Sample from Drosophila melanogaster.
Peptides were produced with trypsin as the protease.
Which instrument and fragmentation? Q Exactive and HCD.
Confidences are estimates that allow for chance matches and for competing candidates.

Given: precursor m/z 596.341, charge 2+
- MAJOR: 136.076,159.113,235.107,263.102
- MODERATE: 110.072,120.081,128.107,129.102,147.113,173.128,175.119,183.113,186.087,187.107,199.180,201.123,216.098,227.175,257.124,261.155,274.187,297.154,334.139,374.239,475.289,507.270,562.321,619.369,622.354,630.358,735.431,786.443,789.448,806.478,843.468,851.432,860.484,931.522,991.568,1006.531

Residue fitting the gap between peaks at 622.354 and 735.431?
The difference is 113.077, which corresponds to leucine or isoleucine (L/I), residue mass 113.084.

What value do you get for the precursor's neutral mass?
Subtract 1.00728 from the m/z and multiply the result by 2: 1190.667 Da.

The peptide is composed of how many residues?
The peptide is 11 residues long.

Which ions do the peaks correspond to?
y1 +K	147.113
y2 +N	261.155
y3 +I	374.239
y4 +T	475.289
y5 +F	622.354
y6 +I	735.431
y7 +A	806.478
y9 +NA	991.568
b2 +VT	201.123
b9	931.522
y1-H2O	129.102
y7-NH3	789.448
y8-NH3	860.484
b2-H2O	183.113
b3-H2O	297.154
a2	173.128
int. NAA	257.124
imm F	120.081

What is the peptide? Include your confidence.
VTNAAIFTINK
P(correct): 99%

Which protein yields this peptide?
DNA-directed RNA polymerase II subunit RPB11 (Polr2J, Q9VJE4), residues 27 to 37 (shared; other genes: 1).

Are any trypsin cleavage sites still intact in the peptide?
It has none.